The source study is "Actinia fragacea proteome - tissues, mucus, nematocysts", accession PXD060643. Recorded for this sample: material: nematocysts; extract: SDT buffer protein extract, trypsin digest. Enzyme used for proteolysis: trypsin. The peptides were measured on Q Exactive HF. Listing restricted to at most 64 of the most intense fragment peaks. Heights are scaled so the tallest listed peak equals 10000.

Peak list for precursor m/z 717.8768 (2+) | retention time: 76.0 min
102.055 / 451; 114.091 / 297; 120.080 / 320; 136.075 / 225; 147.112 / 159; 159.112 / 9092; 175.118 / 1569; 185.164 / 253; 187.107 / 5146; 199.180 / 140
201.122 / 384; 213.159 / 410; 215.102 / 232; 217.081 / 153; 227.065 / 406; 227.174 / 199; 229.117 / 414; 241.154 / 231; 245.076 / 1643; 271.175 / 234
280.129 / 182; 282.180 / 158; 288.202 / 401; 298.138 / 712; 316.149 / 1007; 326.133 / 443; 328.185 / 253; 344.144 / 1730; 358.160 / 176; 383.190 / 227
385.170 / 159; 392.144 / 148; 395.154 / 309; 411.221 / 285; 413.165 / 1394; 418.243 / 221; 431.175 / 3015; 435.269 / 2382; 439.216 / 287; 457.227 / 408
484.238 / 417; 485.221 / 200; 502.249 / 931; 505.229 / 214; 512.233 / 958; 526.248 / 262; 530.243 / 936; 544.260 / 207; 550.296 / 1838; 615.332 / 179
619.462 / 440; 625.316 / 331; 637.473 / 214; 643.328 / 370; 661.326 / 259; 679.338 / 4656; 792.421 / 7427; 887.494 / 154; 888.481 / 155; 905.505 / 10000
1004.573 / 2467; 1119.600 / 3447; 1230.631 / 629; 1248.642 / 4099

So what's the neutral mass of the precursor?
Evaluating 2 × (m/z − 1.00728) gives 1433.739 Da.

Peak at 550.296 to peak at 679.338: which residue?
Between the peaks lies a gap of 129.042, matching glutamate (E), for which the residue mass is 129.043.

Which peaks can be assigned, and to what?
175.118: y_1, 288.202: y_2, 435.269: y_3, 550.296: y_4, 679.338: y_5, 792.421: y_6, 905.505: y_7, 1004.573: y_8, 1119.600: y_9, 1248.642: y_10, 187.107: b_2, 316.149: b_3, 431.175: b_4, 530.243: b_5, 643.328: b_6, 271.175: y_2-NH3, 418.243: y_3-NH3, 661.326: y_5-H2O, 887.494: y_7-H2O, 888.481: y_7-NH3, 1230.631: y_10-H2O, 298.138: b_3-H2O, 413.165: b_4-H2O, 512.233: b_5-H2O, 625.316: b_6-H2O, 159.112: a_2, 502.249: a_5, 615.332: a_6, 185.164: internal VL-CO, 199.180: internal LI-CO, 201.122: internal VE-CO, 213.159: internal VL, 215.102: internal DV, 217.081: internal ED-CO, 227.065: internal ED-H2O, 227.174: internal LI, 229.117: internal VE, 245.076: internal ED, 326.133: internal VED-H2O, 328.185: internal DVL, 344.144: internal VED, 358.160: internal IED, 392.144: internal EDF, 457.227: internal EDVL, 505.229: internal IEDF, 102.055: Imm-E, 120.080: Imm-F

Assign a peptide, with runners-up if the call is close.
{"SVEDVLIEDFIR": "99%"}

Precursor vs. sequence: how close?
Calculated m/z 717.8774 implies an error of -0.8 ppm.

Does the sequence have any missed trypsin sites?
It has none.

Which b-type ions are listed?
b2, b3, b4, b5 and b6.